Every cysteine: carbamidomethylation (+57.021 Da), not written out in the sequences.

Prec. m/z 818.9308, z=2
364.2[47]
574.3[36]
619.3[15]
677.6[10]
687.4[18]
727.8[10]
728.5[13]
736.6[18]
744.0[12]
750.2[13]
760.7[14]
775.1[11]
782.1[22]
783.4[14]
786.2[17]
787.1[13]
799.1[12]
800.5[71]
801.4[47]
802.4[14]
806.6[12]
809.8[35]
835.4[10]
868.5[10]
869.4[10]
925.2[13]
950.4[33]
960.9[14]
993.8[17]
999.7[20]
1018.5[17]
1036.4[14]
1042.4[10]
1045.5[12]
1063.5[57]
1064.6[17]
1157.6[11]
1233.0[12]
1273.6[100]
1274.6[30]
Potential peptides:
1) IYKN[Deamidated]VSEDLPLPTF (95%)
Modified residues: deamidation on N4
Formula: C77H117N15O24
Theoretical neutral mass: 1635.8396 Da
Mass error: +4.6 ppm
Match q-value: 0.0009
Protein: Cholesteryl ester transfer protein (CETP, P11597)
Protein's organism: Homo sapiens
Observed mass: 1635.847 Da
Peak labels: 1273.6 (b11); 1063.5 (b9); 364.2 (y3); 574.3 (y5); 809.8 (precursor-H2O²⁺); 950.4 (b8); 1274.6 (b11 M+1); 736.6 (b13²⁺); 687.4 (y6); 1018.5 (y9); 1064.6 (b9 M+1); 619.3 (b5); 802.4 (y7); 1045.5 (b9-H2O); 835.4 (b7)

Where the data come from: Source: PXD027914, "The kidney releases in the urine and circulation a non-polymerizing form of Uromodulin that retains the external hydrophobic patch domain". The sample under study is from Homo sapiens. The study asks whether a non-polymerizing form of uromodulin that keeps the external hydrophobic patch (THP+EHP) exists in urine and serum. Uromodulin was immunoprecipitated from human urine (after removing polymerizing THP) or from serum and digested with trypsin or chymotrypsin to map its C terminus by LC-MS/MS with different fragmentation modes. The sample: method: Orbitrap Fusion Lumos, chymotrypsin digest, CID. The digestion used chymotrypsin. Method used for fragmentation: CID. Fragments were measured at unit resolution, so match them within 0.5 m/z.